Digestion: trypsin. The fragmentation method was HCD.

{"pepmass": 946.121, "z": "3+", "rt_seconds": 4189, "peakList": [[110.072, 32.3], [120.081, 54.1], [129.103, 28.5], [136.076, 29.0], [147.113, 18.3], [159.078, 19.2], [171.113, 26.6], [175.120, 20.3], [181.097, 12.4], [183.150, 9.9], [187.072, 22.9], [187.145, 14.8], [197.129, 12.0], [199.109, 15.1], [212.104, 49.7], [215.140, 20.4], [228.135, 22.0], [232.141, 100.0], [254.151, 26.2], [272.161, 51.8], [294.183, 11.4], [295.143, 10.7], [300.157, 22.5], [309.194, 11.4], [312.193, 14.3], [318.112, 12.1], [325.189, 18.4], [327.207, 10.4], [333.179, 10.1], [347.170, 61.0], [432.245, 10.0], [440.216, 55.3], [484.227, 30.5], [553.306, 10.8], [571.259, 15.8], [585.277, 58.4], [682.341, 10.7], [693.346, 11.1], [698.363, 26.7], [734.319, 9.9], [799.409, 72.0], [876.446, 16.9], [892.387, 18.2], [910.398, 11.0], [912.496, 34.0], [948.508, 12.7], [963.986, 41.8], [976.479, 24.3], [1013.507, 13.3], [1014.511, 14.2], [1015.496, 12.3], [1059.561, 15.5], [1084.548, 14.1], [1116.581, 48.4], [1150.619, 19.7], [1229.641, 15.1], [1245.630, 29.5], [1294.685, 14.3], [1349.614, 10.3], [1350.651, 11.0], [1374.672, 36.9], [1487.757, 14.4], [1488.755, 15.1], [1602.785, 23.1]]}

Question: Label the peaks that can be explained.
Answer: y1 175.120 | y2 232.141 | y3 347.170 | y4 484.227 | y5 585.277 | y6 698.363 | y7 799.409 | y8 912.496 | y9 1059.561 | y10 1116.581 | y11 1245.630 | y12 1374.672 | y13 1487.757 | y14 1602.785 | y17(2+) 963.986 | y18(2+) 1014.511 | b2 171.113 | b3 272.161 | b9 910.398 | b13 1349.614 | b3-H2O 254.151 | b6-H2O 571.259 | b7-H2O 734.319 | b9-H2O 892.387 | GT internal 159.078 | TP-H2O internal 181.097 | GE internal 187.072 | IT-CO internal 187.145 | IT-H2O internal 197.129 | TP internal 199.109 | PN internal 212.104 | IT internal 215.140 | NI internal 228.135 | MGE internal 318.112 | PNI internal 325.189 | PNID internal 440.216 | PNIDIE internal 682.341 | imm. H 110.072 | imm. F 120.081 | imm. Y 136.076 | y13 iso1 1488.755

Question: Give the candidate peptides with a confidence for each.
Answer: LGTMGEYGTPNIDIEEGFITITHN(deam)GR (near certain, 98%)